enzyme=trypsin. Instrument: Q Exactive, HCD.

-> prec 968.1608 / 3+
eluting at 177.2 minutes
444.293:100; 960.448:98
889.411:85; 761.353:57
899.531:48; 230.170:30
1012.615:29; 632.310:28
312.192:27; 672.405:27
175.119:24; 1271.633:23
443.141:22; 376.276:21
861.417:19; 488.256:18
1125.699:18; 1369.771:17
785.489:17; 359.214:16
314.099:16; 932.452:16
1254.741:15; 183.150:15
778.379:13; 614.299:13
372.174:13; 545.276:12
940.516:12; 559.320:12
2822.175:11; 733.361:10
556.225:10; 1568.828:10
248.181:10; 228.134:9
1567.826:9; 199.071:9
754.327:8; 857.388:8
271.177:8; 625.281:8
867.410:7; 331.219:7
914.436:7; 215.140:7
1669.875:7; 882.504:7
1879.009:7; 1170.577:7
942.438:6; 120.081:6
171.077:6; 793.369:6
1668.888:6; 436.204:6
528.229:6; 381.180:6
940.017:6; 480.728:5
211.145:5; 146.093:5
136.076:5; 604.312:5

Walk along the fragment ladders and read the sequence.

The precursor at m/z 968.1608, charge 3+, has a neutral mass of 2901.461 Da.

y ions in order from the C-terminus, measured from water plus a proton (19.018):
y1 175.119: +156.101 = R
y(n) 444.293: +269.174 = possibly L/I + R (order not shown)
y(n) 559.320: +115.027 = D
y(n) 672.405: +113.085 = L/I
y(n) 785.489: +113.084 = L/I
y(n) 899.531: +114.042 = N
y(n) 1012.615: +113.084 = L/I
y(n) 1125.699: +113.084 = L/I
y(n) 1254.741: +129.042 = E
y(n) 1369.771: +115.030 = D
Subtract the last y ion from the whole peptide (MH+): 1532.70 = an unresolved gap

The b ions, taken from the N-terminus, build up from a proton (1.007):
b1 359.214: +358.207 = E with the terminal +229.16
b2 488.256: +129.042 = E
b3 545.276: +57.020 = G
b4 632.310: +87.034 = S
b5 761.353: +129.043 = E
b6 889.411: +128.058 = Q
b7 960.448: +71.037 = A
b9 1170.577: +210.129 = possibly L/I + P (order not shown)

The complement of y 1369.771 lies 363.13 from b 1170.577: an unresolved gap

Partial sequence: (tmt)-EEGSEQA(210.129 Da)(363.13 Da)DELLNLLD(269.174 Da)R. I and L are not distinguished.

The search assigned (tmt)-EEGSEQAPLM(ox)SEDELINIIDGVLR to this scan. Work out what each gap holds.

PL accounts for the 210.129 gap (calc. 210.137).
M(ox)SE accounts for the 363.13 gap (calc. 363.110).
GVL accounts for the 269.174 gap (calc. 269.174).
Total: 2901.448 Da calculated, 2901.461 Da from the precursor.

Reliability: 99%
Annotated peaks: 444.293: y(4), 960.448: b(7), 889.411: b(6), 761.353: b(5), 899.531: y(8), 230.170: cleaved tag, 1012.615: y(9), 632.310: b(4), 672.405: y(6), 175.119: y(1), 861.417: a(6), 488.256: b(2), 1125.699: y(10), 1369.771: y(12), 785.489: y(7), 359.214: b(1), 932.452: a(7), 1254.741: y(11), 183.150: int(PL-CO), 614.299: b(4)-H2O, 545.276: b(3), 559.320: y(5), 733.361: a(5), 1568.828: y(14)-NH3, 228.134: int(IN), 1567.826: y(14)-H2O, 271.177: y(2)-NH3, 331.219: a(1), 882.504: y(8)-NH3, 1879.009: y(17)-CH4SO, 1170.577: b(9), 942.438: b(7)-H2O, 1668.888: y(15)-CH4SO, 211.145: int(PL), 604.312: a(4)